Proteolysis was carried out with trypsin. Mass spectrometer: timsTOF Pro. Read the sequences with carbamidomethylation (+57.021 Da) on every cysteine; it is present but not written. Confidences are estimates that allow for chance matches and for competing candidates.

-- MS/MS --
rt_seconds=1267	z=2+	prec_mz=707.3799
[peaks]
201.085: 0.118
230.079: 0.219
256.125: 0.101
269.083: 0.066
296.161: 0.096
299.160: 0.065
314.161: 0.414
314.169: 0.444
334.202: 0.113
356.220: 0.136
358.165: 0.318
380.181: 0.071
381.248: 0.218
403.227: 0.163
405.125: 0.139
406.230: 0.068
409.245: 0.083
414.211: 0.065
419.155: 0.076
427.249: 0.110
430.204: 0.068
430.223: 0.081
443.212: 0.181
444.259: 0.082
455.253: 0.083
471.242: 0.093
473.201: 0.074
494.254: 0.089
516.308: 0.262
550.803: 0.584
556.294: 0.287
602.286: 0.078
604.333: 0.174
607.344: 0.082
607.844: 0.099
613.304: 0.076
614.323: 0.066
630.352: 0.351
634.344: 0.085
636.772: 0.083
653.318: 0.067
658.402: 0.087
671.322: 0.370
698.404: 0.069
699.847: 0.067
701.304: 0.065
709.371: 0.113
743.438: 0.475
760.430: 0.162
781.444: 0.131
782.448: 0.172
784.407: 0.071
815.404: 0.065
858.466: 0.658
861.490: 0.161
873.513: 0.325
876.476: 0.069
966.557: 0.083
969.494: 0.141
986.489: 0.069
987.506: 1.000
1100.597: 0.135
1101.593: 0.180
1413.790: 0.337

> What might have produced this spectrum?
EALIEDINIDIR - 99%

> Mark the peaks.
b2	201.09
b3-H2O	296.16
b3	314.17
y3	403.23
b4-H2O	409.25
b4	427.25
int. LIED	471.24
y8++	494.25
y4	516.31
y9++	550.80
b5	556.29
y10++	607.34
y10++ iso1	607.84
y5	630.35
y11-NH3++	634.34
b6-H2O	653.32
b6	671.32
y6	743.44
b7	784.41
y7	858.47
y8-H2O	969.49
y8	987.51
y9	1100.60
y9 iso1	1101.59

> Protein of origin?
Riboflavin kinase (FMN1, Q03778), residues 189 to 200.

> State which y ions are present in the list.
y3, y4, y5, y6, y7, y8, y9 and y10.

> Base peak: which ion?
m/z 987.506 is identified as y8, representing the last 8 residues (EDINIDIR), charge 1+.